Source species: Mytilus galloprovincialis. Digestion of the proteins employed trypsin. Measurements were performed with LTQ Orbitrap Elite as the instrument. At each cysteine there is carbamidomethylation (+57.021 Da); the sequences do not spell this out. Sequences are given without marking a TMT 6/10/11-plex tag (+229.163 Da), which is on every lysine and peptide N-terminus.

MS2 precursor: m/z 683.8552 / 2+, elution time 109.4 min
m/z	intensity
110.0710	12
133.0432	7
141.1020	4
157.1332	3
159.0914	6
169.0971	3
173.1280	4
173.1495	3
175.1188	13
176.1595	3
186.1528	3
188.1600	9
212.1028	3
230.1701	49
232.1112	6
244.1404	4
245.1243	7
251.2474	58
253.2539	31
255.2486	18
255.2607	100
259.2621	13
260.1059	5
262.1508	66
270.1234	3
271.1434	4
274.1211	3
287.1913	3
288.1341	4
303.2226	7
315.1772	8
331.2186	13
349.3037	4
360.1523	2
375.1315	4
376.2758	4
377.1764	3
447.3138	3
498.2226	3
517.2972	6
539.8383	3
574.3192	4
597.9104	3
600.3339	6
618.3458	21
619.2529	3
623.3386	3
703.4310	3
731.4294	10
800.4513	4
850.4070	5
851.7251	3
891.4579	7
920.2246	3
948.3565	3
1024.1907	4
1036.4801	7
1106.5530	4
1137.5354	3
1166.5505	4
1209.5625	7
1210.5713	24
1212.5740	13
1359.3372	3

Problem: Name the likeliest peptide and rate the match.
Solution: TWTICVDSR (secure, 98%)

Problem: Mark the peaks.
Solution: imm(C(cam)) at 133.0432; imm(W) at 159.0914; y1 at 175.1188; intact tag at 230.1701; y2-18 at 244.1404; y2-17 at 245.1243; y2 at 262.1508; a1 at 303.2226; b1 at 331.2186; y3-17 at 360.1523; internal CVD at 375.1315; y3 at 377.1764; b2 at 517.2972; b3-18 at 600.3339; b3 at 618.3458; y5-17 at 619.2529; a4 at 703.4310; b4 at 731.4294; y7 at 850.4070; b5 at 891.4579; y8 at 1036.4801

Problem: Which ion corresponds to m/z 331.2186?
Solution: The ion at m/z 331.2186 is b1, corresponding to the first residue (T), charge 1+.